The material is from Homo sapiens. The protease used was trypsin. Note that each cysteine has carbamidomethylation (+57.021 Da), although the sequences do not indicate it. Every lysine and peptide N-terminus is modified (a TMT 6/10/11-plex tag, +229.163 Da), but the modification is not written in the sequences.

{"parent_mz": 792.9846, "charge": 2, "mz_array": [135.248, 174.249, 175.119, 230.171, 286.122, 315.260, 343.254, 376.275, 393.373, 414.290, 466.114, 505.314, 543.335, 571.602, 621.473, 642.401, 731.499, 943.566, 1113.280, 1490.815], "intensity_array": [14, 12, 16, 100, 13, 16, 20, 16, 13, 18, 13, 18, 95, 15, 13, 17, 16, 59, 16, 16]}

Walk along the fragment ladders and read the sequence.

A precursor at m/z 792.9846 with charge 2+ means a neutral mass of 1583.955 Da.

For the y series, read from the C-terminus and start from water plus a proton (19.018):
y1 376.275: +357.257 = K(+229.16)
y2 505.314: +129.039 = E
y? 943.566: +438.252 = residues not identified by this step
Spacing between the final y ion and MH+: 641.40 = residues not identified by this step

With a proton (1.007) as the starting point, the b ladder from the N-terminus reads:
b1 343.254: +342.247 = L/I with the terminal +229.16
b2 414.290: +71.036 = A
b3 543.335: +129.045 = E
b4 642.401: +99.066 = V

Reading, N- to C-terminus: LAEV{438.252}EK (unresolved stretches are given as masses). Any L could be I.

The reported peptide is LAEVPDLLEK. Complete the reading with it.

438.252: PDLL, 438.248 by calculation
The peptide's calculated mass is 1583.954 Da.

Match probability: 99%
What each peak is: y1 +K 376.275, y2 +E 505.314, y6 943.566, b1 +L 343.254, b2 +A 414.290, b3 +E 543.335, b4 +V 642.401, a1 315.260, intact tag 230.171